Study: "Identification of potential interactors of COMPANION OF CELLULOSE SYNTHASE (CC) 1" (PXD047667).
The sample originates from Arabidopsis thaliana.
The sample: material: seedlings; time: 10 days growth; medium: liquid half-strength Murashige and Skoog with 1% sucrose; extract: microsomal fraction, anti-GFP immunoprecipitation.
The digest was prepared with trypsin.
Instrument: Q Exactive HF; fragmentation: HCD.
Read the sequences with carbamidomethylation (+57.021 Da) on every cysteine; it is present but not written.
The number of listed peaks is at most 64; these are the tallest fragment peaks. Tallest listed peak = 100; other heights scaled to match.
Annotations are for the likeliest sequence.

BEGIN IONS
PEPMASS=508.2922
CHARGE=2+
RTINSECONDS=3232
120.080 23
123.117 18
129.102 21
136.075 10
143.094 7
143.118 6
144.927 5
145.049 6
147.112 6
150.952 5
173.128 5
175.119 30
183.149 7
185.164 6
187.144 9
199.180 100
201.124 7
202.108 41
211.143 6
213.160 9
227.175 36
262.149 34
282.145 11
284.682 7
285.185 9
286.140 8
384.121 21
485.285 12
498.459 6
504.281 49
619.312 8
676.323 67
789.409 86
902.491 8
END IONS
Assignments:
y1: 175.119
y2: 262.149
y4: 504.281
y5: 619.312
y6: 676.323
y7: 789.409
y8: 902.491
b2: 227.175
a2: 199.180
internal-LGD: 286.140
Best candidate: LLLGDLESR, 99%
Theoretical neutral mass: 1014.5710 Da; Intensity explained: 62%; Backbone bonds with an ion: 7 of 8; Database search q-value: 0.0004; Observed mass: 1014.570 Da